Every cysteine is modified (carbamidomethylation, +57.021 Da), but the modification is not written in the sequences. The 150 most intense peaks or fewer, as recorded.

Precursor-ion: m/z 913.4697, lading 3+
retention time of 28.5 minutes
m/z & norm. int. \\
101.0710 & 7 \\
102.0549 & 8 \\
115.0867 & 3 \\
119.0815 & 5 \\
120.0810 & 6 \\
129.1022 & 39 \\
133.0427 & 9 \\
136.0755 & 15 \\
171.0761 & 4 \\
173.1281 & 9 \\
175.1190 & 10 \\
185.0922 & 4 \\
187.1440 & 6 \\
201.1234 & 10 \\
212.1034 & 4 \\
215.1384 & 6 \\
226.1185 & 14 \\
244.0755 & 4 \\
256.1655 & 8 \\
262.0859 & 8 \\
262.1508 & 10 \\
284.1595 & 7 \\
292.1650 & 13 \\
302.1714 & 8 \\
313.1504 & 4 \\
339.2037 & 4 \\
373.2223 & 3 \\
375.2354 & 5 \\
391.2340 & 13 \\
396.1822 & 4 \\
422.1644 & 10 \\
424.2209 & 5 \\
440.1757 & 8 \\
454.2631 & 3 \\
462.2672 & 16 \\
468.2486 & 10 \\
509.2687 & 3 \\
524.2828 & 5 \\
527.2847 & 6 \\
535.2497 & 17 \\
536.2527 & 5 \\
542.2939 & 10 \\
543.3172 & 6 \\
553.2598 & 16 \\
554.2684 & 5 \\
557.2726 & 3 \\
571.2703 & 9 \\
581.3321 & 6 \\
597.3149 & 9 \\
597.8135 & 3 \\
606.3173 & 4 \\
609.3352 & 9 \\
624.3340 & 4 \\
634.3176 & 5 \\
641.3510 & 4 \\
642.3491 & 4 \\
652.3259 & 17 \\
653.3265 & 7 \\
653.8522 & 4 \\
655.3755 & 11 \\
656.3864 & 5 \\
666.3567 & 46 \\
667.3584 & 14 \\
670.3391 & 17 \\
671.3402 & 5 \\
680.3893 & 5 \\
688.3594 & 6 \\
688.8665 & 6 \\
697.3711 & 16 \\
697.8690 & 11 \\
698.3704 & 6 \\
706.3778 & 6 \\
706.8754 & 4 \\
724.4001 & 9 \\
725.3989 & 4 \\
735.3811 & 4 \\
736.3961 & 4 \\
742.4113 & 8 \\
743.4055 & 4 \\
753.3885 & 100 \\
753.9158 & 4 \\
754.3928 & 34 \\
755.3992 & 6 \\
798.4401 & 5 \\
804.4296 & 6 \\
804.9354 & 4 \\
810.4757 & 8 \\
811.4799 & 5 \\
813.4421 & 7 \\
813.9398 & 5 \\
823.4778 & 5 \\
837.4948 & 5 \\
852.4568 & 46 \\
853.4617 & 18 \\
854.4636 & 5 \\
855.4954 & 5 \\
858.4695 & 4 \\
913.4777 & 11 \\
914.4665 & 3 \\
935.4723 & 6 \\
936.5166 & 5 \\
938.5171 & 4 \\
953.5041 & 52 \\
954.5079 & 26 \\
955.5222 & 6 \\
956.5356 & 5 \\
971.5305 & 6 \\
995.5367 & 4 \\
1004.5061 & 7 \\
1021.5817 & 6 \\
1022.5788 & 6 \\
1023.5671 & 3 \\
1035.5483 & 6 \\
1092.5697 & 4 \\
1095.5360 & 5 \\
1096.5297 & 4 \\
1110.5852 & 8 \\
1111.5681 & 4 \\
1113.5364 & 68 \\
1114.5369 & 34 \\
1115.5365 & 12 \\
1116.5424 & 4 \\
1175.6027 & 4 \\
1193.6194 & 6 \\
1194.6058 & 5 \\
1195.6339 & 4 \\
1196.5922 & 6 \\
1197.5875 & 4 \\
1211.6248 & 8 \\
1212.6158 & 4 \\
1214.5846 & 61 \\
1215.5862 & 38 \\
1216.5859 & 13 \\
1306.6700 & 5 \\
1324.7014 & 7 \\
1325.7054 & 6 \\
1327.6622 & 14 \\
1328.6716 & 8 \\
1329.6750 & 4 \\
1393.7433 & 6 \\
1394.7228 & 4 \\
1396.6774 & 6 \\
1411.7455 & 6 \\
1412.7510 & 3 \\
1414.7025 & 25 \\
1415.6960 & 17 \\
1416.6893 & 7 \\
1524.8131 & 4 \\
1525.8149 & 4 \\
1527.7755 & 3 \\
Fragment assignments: imm(Q) 101.0710 | a1 102.0549 | imm(F) 120.0810 | imm(C(cam)) 133.0427 | int SL-CO 173.1281 | int PS 185.0922 | int TL-CO 187.1440 | int SL 201.1234 | int TL 215.1384 | int TC-H2O 244.0755 | int TC 262.0859 | y2 262.1508 | int TLS-H2O 284.1595 | int TLS 302.1714 | int PSQ 313.1504 | y3 375.2354 | b5-H2O 440.1757 | y4 462.2672 | y9-H2O^2 468.2486 | int PSQTL 527.2847 | b6-H2O 553.2598 | b6-H2O M+1 554.2684 | y10^2 557.2726 | b6 571.2703 | b12-H2O^2 597.3149 | b12-H2O^2 M+1 597.8135 | b12^2 606.3173 | y5 609.3352 | a7 642.3491 | b7-H2O 652.3259 | b7-H2O M+1 653.3265 | b13-H2O^2 653.8522 | y6 666.3567 | y6 M+1 667.3584 | b7 670.3391 | b7 M+1 671.3402 | b14-H2O^2 697.3711 | b14-H2O^2 M+1 697.8690 | b14-H2O^2 M+2 698.3704 | b14^2 706.3778 | b14^2 M+1 706.8754 | y7-H2O 735.3811 | y7 753.3885 | b15-H2O^2 753.9158 | y7 M+1 754.3928 | y7 M+2 755.3992 | b8 798.4401 | b16-H2O^2 804.4296 | b16-H2O^2 M+1 804.9354 | b16^2 813.4421 | b16^2 M+1 813.9398 | y8 852.4568 | y8 M+1 853.4617 | y8 M+2 854.4636 | p^3 913.4777 | b18-NH3^2 935.4723 | y9 953.5041 | y9 M+1 954.5079 | b11-H2O 1092.5697 | y10-H2O 1095.5360 | y10-H2O M+1 1096.5297 | b11 1110.5852 | y10 1113.5364 | y10 M+1 1114.5369 | y10 M+2 1115.5365 | y10 M+3 1116.5424 | b12-H2O 1193.6194 | b12-NH3 1194.6058 | b12 1211.6248 | y11 1214.5846 | y11 M+1 1215.5862 | y11 M+2 1216.5859 | b13 1324.7014 | b13 M+1 1325.7054 | y12 1327.6622 | y12 M+1 1328.6716 | y12 M+2 1329.6750 | b14-H2O 1393.7433 | b14-NH3 1394.7228 | y13-H2O 1396.6774 | b14 1411.7455 | b14 M+1 1412.7510 | y13 1414.7025 | y13 M+1 1415.6960 | y13 M+2 1416.6893 | b15 1524.8131 | b15 M+1 1525.8149 | y14 1527.7755
Call: ESGPSLVKPSQTLSLTCTVSGFSLRS
Assignment confidence: secure, 99%
Mods: only the fixed ones
Elemental formula: C117H196N32O41S
Theoretical neutral mass: 2737.3956 Da
Error: -3.1 ppm
Explained intensity: 73%
Backbone bonds with an ion: 17 of 25
Precursor neutral mass: 2737.387 Da
Stretches of unproven order: E1-L6, P9-Q11, R25-S26

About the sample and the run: Digestion of the proteins employed trypsin. Mass spectrometer used: Orbitrap Exploris 480.